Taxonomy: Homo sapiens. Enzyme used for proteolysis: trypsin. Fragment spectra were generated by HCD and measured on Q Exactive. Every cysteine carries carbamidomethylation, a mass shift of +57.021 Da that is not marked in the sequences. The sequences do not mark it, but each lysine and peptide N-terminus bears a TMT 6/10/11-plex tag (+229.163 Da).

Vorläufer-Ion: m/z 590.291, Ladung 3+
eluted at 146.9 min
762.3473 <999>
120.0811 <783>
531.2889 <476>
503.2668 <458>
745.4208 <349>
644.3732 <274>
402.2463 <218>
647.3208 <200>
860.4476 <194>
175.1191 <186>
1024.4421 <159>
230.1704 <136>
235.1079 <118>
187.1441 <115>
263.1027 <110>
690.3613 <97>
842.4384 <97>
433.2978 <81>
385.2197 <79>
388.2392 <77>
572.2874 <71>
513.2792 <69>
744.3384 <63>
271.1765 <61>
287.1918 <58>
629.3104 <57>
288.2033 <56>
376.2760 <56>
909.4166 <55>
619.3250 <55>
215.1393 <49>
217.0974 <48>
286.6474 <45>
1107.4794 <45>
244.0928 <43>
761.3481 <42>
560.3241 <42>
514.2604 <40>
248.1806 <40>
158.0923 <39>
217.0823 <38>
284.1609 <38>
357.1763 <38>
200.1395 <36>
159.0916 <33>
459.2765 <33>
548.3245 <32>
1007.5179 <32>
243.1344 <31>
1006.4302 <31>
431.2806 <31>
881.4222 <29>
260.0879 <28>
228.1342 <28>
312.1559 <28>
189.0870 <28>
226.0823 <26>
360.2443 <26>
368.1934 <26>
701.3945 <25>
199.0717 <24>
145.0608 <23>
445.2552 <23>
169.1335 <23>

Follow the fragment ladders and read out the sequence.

The neutral mass is 1767.851 Da for the 3+ precursor at m/z 590.291.

y ladder, starting at 19.018 for water plus a proton, read from the C-terminus:
y1 175.1191: +156.1013 = R
y2 288.2033: +113.0842 = L/I
y3 402.2463: +114.0430 = N
y4 531.2889: +129.0426 = E
y5 644.3732: +113.0843 = L/I
y6 745.4208: +101.0476 = T
y7 860.4476: +115.0268 = D
y8 1007.5179: +147.0703 = F
Delta mass, final y ion to intact peptide (MH+): 761.34 = a gap (residues unknown)

b-ion ladder, read starting at the N-terminus, from a single proton (1.007):
b1 287.1918: +286.1845 = G with the terminal +229.16
b2 388.2392: +101.0474 = T
b3 503.2668: +115.0276 = D
b5 647.3208: +144.0540 = a gap that may be G + S (this step gives no order)
b6 762.3473: +115.0265 = D
b7 909.4166: +147.0693 = F
b8 1024.4421: +115.0255 = D

Result: GTD[144.0540 Da]DFDTLENLR, incomplete where a mass is shown. L is written for L/I.

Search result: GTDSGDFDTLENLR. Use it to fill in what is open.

SG weighs 144.053, for the gap of 144.0540.
The whole peptide comes to 1767.848 Da, against 1767.851 measured.

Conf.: 0.99
Fragment ions:
120.0811	F immonium
145.0608	int. SG
158.0923	y1-NH3+
175.1191	y1+
187.1441	int. TL-CO
189.0870	int. TD-CO
199.0717	int. TD-H2O
200.1395	int. NL-CO
215.1393	int. TL
217.0823	int. TD
226.0823	int. EN-H2O
228.1342	int. NL
230.1704	tag ion
235.1079	int. DF-CO
243.1344	int. LE
244.0928	int. EN
260.0879	int. DSG
263.1027	int. DF
271.1765	y2-NH3+
287.1918	b1+
288.2033	y2+
357.1763	int. LEN
360.2443	a2+
385.2197	y3-NH3+
388.2392	b2+
402.2463	y3+
503.2668	b3+
513.2792	y4-H2O+
514.2604	y4-NH3+
531.2889	y4+
572.2874	b4-H2O+
619.3250	a5+
629.3104	b5-H2O+
644.3732	y5+
647.3208	b5+
744.3384	b6-H2O+
745.4208	y6+
762.3473	b6+
842.4384	y7-H2O+
860.4476	y7+
881.4222	a7+
909.4166	b7+
1006.4302	b8-H2O+
1007.5179	y8+
1024.4421	b8+
1107.4794	b9-H2O+